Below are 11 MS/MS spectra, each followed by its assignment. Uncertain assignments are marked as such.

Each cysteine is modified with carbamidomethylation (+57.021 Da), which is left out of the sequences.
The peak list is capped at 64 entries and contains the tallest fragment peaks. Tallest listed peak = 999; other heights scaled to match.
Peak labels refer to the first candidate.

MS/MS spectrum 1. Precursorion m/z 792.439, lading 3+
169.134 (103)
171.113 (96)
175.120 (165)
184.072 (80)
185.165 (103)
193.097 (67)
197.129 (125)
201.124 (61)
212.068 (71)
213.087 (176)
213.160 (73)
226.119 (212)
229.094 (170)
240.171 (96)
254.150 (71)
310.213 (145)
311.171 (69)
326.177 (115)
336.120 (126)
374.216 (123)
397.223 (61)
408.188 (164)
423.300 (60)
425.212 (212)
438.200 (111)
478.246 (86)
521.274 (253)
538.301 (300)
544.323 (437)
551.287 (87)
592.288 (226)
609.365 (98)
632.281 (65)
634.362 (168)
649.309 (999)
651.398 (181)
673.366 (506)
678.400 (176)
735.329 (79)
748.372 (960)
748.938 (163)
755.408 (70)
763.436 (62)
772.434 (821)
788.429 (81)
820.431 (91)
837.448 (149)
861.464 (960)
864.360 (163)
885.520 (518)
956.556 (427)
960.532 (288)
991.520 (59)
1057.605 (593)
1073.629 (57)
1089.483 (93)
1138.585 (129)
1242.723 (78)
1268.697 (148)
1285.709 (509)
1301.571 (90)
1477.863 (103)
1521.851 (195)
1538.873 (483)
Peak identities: {"y1": 175.120, "y3": 374.216, "y5": 544.323, "y6": 673.366, "y7": 772.434, "y8": 885.520, "y9": 956.556, "y10": 1057.605, "y15": 1538.873, "b2": 229.094, "b4": 425.212, "b5": 538.301, "b8": 837.448, "b10": 991.520, "y7-NH3": 755.408, "y12-NH3": 1268.697, "y15-NH3": 1521.851, "b2-NH3": 212.068, "b4-NH3": 408.188, "b5-NH3": 521.274, "b6-NH3": 634.362, "b8-NH3": 820.431, "a4": 397.223, "int. PV-CO": 169.134, "int. IG": 171.113, "int. VL-CO": 185.165, "int. PV": 197.129, "int. VL": 213.160, "int. PGV": 254.150, "int. PVL": 310.213, "int. NPV": 311.171, "int. PVLI": 423.300, "int. PVLIGE": 609.365}
Sequences that fit:
1. NNPVLIGEPGVGK(carb)TAIVEGLAQR [90%]
Order not fixed by the main ion series: P3-V4, I6-E8, P9-G10, V11-K13, G19-L20, A21-Q22

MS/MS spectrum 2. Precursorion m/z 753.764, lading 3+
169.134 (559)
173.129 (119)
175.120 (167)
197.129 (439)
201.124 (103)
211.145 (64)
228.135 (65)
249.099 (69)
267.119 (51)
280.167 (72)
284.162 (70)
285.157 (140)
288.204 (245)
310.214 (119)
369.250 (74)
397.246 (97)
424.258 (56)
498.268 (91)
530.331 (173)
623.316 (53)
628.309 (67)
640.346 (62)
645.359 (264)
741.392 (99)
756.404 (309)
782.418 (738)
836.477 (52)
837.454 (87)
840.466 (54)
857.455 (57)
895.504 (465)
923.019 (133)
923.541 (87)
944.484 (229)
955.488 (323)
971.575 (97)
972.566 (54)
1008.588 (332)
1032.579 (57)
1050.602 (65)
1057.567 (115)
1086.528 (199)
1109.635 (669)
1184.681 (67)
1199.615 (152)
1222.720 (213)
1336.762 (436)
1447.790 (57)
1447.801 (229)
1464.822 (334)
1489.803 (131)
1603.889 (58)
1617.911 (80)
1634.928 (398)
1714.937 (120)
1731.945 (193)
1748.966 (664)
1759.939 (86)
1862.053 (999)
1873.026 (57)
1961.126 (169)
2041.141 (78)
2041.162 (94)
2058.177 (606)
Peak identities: {"y1": 175.120, "y2": 288.204, "y4": 530.331, "y5": 645.359, "y6": 782.418, "y7": 895.504, "y8": 1008.588, "y9": 1109.635, "y10": 1222.720, "y11": 1336.762, "y12": 1464.822, "y14": 1634.928, "b2": 201.124, "b4": 397.246, "y12-NH3": 1447.790, "y14-NH3": 1617.911, "y15-H2O": 1731.945, "y16-H2O^2": 923.019, "y18-H2O": 2041.141, "b3-H2O": 280.167, "a2": 173.129, "a4": 369.250, "int. PV-CO": 169.134, "int. PV": 197.129, "int. NL": 228.135, "int. SPV": 284.162, "int. PVL": 310.214}
Sequences that fit:
1. LSPVLN(deam)GLQNLTLLHDLELR [50%]
2. LSPVLNGLQNLTLLHDLELR via the M+1 peak [40%]

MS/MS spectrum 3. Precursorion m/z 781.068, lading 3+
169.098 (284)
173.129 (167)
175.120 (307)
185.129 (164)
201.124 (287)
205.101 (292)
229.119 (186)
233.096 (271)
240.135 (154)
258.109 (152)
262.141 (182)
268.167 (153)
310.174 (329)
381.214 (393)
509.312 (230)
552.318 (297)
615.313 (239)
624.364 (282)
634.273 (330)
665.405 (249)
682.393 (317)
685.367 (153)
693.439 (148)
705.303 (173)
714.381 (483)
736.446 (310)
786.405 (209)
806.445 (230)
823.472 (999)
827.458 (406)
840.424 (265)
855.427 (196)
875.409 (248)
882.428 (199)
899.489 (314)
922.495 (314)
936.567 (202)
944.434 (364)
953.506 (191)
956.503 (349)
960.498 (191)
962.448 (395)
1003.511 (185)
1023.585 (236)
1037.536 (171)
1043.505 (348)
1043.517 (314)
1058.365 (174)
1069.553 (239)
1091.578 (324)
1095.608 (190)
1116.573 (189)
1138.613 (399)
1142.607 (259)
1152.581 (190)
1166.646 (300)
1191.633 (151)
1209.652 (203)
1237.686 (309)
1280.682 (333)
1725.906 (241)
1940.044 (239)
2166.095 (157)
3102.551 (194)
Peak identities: {"y3": 381.214, "y4": 552.318, "y5": 665.405, "y6": 736.446, "y7": 823.472, "y8": 936.567, "y9": 1023.585, "y10": 1138.613, "y11": 1209.652, "y12": 1280.682, "b2": 233.096, "b6": 634.273, "b7": 705.303, "b9": 875.409, "b10": 962.448, "y2-NH3": 201.124, "y7-NH3": 806.445, "y11-H2O": 1191.633, "b10-H2O": 944.434, "b11-H2O": 1043.505, "a2": 205.101, "int. AAD": 258.109}
Sequences that fit:
1. TMACGIAGLSVAADSLSAIK(carb)YAK [90%]
Order not fixed by the main ion series: T1-M2, A3-I6, G8-L9, Y21-K23

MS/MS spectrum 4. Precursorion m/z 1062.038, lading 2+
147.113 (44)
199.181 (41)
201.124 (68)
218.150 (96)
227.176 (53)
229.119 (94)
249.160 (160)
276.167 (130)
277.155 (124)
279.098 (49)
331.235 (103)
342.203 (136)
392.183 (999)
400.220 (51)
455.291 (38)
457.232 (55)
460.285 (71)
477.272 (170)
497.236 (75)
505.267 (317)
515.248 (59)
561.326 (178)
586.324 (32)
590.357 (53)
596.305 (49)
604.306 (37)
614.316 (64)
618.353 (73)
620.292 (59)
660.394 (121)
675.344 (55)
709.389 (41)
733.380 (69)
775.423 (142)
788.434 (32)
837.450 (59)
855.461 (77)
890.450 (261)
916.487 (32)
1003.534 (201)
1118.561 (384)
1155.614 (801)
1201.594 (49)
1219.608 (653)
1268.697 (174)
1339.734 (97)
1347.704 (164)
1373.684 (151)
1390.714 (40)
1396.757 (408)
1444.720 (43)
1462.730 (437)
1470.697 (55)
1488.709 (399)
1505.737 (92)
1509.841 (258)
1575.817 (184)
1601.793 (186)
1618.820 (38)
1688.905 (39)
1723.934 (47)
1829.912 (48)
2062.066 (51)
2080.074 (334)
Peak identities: {"y1": 147.113, "y2": 218.150, "y3": 331.235, "y5": 561.326, "y6": 660.394, "y7": 775.423, "y8": 890.450, "y9": 1003.534, "y10": 1118.561, "y11": 1219.608, "y12": 1390.714, "y13": 1505.737, "y14": 1618.820, "b2": 277.155, "b3": 392.183, "b4": 505.267, "b5": 618.353, "b6": 733.380, "y2-NH3": 201.124, "y11-H2O": 1201.594, "y12-NH3": 1373.684, "y13-NH3": 1488.709, "y14-NH3": 1601.793, "y16-NH3": 1829.912, "a2": 249.160, "a4": 477.272, "a5": 590.357, "int. LL-CO": 199.181, "int. LL": 227.176, "int. DL": 229.119, "int. YD": 279.098, "int. DLL": 342.203, "int. LDK(carb)": 400.220, "int. DLLD": 457.232}
Sequences that fit:
1. IYDLLDK(carb)TDIDDVTELAK [90%]
Order not fixed by the main ion series: I1-Y2, T14-E15

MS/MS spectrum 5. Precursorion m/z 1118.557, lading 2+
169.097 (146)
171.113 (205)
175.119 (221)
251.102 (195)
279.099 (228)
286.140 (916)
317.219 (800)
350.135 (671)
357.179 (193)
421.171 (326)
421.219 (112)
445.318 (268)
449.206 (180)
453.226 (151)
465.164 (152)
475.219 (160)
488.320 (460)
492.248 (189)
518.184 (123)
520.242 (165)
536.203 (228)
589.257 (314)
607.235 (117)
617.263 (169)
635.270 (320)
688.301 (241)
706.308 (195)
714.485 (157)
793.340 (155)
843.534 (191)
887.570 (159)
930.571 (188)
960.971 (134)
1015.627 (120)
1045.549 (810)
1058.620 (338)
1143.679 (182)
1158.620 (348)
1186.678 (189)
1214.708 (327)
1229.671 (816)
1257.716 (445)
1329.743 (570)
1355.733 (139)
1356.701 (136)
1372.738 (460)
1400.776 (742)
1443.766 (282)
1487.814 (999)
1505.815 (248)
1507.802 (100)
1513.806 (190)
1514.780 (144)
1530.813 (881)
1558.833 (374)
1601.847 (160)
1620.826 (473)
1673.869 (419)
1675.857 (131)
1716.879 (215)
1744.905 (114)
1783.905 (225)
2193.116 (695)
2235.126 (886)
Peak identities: {"y3": 317.219, "y4": 488.320, "y6": 714.485, "y7": 843.534, "y8": 930.571, "y9": 1058.620, "y10": 1186.678, "y11": 1257.716, "y12": 1372.738, "y13": 1443.766, "y14": 1530.813, "y15": 1601.847, "y16": 1716.879, "b2": 171.113, "b3": 286.140, "b4": 449.206, "b5": 520.242, "b6": 635.270, "b7": 706.308, "b8": 793.340, "y12-NH3": 1355.733, "y14-NH3": 1513.806, "b6-H2O": 617.263, "b7-H2O": 688.301, "a5": 492.248, "int. ADY": 350.135, "int. ADYA": 421.171, "int. DYAD": 465.164}
Sequences that fit:
1. VADYADASADAQQSELLK(carb)GLK [90%]
Order not fixed by the main ion series: V1-A2, G19-K21

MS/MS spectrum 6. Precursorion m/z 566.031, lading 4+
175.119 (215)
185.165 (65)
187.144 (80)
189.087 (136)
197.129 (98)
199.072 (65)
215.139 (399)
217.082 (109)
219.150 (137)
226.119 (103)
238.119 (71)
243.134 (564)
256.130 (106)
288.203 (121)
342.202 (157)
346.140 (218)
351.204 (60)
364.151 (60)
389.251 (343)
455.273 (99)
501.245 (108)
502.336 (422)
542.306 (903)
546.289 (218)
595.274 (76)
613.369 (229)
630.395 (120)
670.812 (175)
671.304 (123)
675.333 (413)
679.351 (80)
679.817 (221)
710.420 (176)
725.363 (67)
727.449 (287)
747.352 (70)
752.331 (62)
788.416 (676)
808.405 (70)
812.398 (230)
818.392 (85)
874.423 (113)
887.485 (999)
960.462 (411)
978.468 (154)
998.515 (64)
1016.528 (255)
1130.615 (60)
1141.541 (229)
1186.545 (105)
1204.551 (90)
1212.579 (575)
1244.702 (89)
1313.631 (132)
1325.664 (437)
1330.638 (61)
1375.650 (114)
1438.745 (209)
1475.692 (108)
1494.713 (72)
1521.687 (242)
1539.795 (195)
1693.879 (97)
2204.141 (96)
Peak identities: none made
Sequences that fit: unassigned

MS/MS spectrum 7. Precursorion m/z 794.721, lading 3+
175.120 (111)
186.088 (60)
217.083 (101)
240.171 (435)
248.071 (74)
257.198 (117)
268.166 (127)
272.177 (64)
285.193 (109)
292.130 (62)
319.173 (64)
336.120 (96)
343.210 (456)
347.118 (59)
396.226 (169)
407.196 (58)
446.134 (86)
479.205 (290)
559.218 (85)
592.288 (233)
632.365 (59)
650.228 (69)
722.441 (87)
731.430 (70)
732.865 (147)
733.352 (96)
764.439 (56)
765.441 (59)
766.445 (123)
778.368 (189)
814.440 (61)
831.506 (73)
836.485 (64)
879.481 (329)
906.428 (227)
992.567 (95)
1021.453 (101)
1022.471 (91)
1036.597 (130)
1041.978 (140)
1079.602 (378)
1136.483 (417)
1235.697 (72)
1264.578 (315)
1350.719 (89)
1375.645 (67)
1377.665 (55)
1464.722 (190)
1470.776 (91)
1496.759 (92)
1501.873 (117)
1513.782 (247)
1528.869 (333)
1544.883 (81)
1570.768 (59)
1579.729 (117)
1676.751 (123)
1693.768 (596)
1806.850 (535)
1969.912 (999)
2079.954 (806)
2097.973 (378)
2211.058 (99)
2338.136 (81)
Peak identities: {"y1": 175.120, "y3": 319.173, "y4": 479.205, "y5": 592.288, "y6": 778.368, "y7": 906.428, "y8": 1021.453, "y9": 1136.483, "y10": 1264.578, "y11": 1377.665, "y13": 1579.729, "y14": 1693.768, "y15": 1806.850, "y16": 1969.912, "y17": 2097.973, "y18": 2211.058, "b2": 285.193, "y14-NH3": 1676.751, "y17-H2O": 2079.954, "b2-NH3": 268.166, "b3-NH3": 396.226, "a2": 257.198, "int. QY": 292.130}
Sequences that fit:
1. K(carb)LQYINDSLKDDQWICGSR [70%]
2. (carb)-KLQYINDSLKDDQWICGSR [15%]

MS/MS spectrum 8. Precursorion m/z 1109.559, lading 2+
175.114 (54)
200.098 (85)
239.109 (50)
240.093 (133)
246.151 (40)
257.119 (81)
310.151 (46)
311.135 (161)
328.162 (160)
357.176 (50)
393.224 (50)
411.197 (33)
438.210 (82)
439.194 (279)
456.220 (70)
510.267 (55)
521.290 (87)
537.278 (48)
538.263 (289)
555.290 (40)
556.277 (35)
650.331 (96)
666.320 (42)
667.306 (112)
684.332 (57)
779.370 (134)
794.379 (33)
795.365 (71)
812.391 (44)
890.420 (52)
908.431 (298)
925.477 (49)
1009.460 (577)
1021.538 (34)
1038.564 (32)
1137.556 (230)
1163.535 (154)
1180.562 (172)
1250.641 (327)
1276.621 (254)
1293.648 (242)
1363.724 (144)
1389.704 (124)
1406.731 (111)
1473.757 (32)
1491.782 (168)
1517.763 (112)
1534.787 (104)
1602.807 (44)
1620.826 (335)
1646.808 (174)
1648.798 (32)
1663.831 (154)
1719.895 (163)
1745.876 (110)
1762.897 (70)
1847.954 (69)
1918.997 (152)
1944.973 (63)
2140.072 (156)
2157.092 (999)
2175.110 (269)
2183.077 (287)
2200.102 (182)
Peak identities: {"y3": 393.224, "y5": 650.331, "y6": 779.370, "y8": 1009.460, "y9": 1180.562, "y10": 1293.648, "y11": 1406.731, "y12": 1534.787, "y13": 1663.831, "y14": 1762.897, "b3": 328.162, "b4": 456.220, "b5": 555.290, "b6": 684.332, "b7": 812.391, "b8": 925.477, "b9": 1038.564, "y9-NH3": 1163.535, "y10-NH3": 1276.621, "y11-NH3": 1389.704, "y12-NH3": 1517.763, "y13-NH3": 1646.808, "y14-NH3": 1745.876, "y16-NH3": 1944.973, "b3-H2O": 310.151, "b3-NH3": 311.135, "b4-H2O": 438.210, "b4-NH3": 439.194, "b5-H2O": 537.278, "b5-NH3": 538.263, "b6-H2O": 666.320, "b6-NH3": 667.306, "b7-H2O": 794.379, "b7-NH3": 795.365, "b9-NH3": 1021.538, "int. QVE": 357.176}
Sequences that fit:
1. QQAQVEQILK(carb)TEEEQFAR [90%]
Order not fixed by the main ion series: Q1-A3, T11-E12, E14-Q15, F16-R18

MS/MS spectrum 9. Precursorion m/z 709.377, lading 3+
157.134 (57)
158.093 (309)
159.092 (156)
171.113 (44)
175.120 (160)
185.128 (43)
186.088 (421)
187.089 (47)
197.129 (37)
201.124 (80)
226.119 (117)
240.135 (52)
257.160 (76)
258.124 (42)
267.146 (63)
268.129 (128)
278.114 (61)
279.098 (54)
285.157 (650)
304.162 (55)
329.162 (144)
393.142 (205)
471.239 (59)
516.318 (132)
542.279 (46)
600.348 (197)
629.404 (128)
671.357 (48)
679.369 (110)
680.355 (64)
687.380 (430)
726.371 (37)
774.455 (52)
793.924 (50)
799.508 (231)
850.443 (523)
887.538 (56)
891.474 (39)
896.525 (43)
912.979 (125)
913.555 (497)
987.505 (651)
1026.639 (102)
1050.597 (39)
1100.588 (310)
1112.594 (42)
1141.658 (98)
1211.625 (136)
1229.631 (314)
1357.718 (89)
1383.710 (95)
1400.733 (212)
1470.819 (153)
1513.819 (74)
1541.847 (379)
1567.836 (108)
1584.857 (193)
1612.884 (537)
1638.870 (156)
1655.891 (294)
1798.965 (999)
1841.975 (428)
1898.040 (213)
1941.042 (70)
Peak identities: {"y1": 175.120, "y6": 600.348, "y7": 687.380, "y8": 850.443, "y9": 987.505, "y10": 1100.588, "y11": 1229.631, "y12": 1400.733, "y13": 1513.819, "y14": 1584.857, "y15": 1655.891, "y16": 1841.975, "y17": 1941.042, "b2": 186.088, "b3": 285.157, "b4": 471.239, "b5": 542.279, "y11-H2O": 1211.625, "y12-NH3": 1383.710, "y14-NH3": 1567.836, "y15-NH3": 1638.870, "y16-NH3^2": 912.979, "b3-H2O": 267.146, "b3-NH3": 268.129, "a2": 158.093, "a3": 257.160, "int. AI-CO": 157.134, "int. AV": 171.113, "int. AI": 185.128, "int. WA": 258.124, "int. WAA": 329.162, "immonium W": 159.092, "b2 iso1": 187.089}
Sequences that fit:
1. NAVWAAIK(carb)ELHYSPSAVAR [85%]
Order not fixed by the main ion series: N1-A2, P14-A18

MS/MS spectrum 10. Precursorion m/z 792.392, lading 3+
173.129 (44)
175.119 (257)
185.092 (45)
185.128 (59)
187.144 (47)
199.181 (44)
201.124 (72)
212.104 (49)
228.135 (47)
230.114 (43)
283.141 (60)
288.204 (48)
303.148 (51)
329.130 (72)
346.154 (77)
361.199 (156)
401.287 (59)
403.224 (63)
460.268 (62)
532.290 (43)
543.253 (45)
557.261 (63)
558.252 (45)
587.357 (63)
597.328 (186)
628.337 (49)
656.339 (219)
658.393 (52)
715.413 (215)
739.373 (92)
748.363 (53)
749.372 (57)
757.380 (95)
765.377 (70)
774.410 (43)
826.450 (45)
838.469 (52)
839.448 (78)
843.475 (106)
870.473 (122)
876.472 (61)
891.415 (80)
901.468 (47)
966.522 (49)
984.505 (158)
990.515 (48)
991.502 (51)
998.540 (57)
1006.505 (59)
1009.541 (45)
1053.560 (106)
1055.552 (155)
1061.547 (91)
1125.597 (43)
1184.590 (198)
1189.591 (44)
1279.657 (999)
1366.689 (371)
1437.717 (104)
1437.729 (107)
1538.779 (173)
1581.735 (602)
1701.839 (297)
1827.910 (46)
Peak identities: {"y1": 175.119, "y2": 288.204, "y3": 401.287, "y5": 587.357, "y6": 658.393, "y7": 715.413, "y8": 843.475, "y9": 990.515, "y10": 1061.547, "b5": 543.253, "b6": 656.339, "b7": 757.380, "b8": 870.473, "b9": 984.505, "b10": 1055.552, "b11": 1184.590, "y8-NH3": 826.450, "y16-NH3": 1701.839, "b7-H2O": 739.373}
Sequences that fit:
1. RGDDVITLNAEQ(deam)AM(ox)QGAADILR via the M+1 peak [60%]
2. RGDDVITLNAEQAM(ox)QGAADILR via the M+2 peak [25%]

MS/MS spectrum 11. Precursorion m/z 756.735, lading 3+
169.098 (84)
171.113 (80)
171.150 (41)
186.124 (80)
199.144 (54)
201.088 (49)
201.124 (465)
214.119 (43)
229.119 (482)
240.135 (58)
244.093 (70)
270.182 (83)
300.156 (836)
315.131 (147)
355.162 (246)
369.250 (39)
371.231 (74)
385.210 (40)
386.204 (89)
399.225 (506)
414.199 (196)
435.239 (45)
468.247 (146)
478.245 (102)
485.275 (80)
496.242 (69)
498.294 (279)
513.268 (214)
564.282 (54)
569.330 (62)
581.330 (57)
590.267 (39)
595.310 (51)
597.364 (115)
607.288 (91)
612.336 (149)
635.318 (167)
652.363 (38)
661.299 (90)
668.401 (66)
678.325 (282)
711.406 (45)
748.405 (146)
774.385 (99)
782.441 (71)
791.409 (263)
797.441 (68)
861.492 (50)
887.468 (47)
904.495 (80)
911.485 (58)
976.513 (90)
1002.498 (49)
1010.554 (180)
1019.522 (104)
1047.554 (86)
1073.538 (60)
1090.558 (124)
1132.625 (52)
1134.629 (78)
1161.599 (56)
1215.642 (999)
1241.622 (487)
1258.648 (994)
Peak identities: {"y3": 478.245, "y4": 607.288, "y5": 678.325, "y6": 791.409, "y7": 904.495, "y8": 1019.522, "y9": 1090.558, "y10": 1161.599, "y11": 1258.648, "b2": 229.119, "b3": 300.156, "b4": 399.225, "b5": 498.294, "b6": 597.364, "b7": 668.401, "b8": 797.441, "b9": 911.485, "b10": 1010.554, "y4-NH3": 590.267, "y5-NH3": 661.299, "y6-NH3": 774.385, "y7-NH3": 887.468, "y8-NH3": 1002.498, "y9-NH3": 1073.538, "y11-NH3": 1241.622, "y18-NH3^2": 976.513, "a2": 201.124, "a4": 371.231, "int. PA": 169.098, "int. AV": 171.113, "int. VV-CO": 171.150, "int. NV-CO": 186.124, "int. VV": 199.144, "int. AE": 201.088, "int. NV": 214.119, "int. PAA": 240.135, "int. EN": 244.093, "int. AVV": 270.182, "int. AEN": 315.131, "int. PAAD": 355.162, "int. AVVV": 369.250, "int. VAEN": 414.199, "int. PAADI": 468.247, "int. PAADIL": 581.330}
Sequences that fit:
1. DIAVVVAENVPAADILAECK(carb)K [90%]
Order not fixed by the main ion series: D1-I2, C19-K21

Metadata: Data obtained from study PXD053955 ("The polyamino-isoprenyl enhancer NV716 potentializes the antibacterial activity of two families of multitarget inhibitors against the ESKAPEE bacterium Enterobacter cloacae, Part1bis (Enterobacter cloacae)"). This sample is of Enterobacter cloacae origin. Proteins were cut into peptides with trypsin. The mass spectrometer was Q Exactive Plus. The peak lists were processed by MaxQuant, which moves fragments of known charge to their 1+ m/z.